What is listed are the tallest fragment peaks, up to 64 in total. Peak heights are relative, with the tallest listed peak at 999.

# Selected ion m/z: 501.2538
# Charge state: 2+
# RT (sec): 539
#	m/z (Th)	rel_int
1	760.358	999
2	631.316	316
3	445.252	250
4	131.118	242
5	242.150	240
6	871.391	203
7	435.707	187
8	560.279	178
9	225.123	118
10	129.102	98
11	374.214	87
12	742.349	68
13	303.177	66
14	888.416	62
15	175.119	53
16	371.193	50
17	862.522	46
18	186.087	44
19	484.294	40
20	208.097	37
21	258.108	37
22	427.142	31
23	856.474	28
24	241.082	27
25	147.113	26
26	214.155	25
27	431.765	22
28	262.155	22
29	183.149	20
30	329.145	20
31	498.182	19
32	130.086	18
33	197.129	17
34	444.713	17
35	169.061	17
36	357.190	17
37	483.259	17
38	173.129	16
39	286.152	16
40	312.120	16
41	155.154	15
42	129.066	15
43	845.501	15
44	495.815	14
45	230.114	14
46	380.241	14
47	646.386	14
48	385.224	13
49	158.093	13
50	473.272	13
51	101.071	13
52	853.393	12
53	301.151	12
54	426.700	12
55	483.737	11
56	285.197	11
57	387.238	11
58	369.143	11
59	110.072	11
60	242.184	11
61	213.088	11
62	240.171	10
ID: LQEADAAGAR (99%)
Mods: none; Formula: C40H68N14O16; Calculated mass: 1000.4938 Da; Mass error: -0.7 ppm; Share of listed intensity explained: 75%; Taxon: Akkermansia muciniphila; Stretches of unproven order: G8-A9
Ion assignments:
  175.12 y1
  303.18 y3
  374.21 y4
  445.25 y5
  560.28 y6
  631.32 y7
  760.36 y8
  888.42 y9
  444.71 y9²⁺
  242.15 b2
  371.19 b3
  158.09 y1-NH3
  286.15 y3-NH3
  357.19 y4-NH3
  742.35 y8-H2O
  871.39 y9-NH3
  435.71 y9-H2O²⁺
  225.12 b2-NH3
  214.16 a2
  129.07 internal AG
  230.11 internal QE-CO
  258.11 internal QE
  329.15 internal QEA
  101.07 imm Q

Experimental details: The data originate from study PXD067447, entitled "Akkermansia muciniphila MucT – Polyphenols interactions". The sample analysed here came from Akkermansia muciniphila ATCC BAA-835. The sample: strain: MucT (ATCC BAA-835); material: cells; medium: basal medium; treatment: vehicle control; time: 21 h. The protein sample was treated with trypsin for digestion. These are HCD spectra acquired on Orbitrap Exploris 480.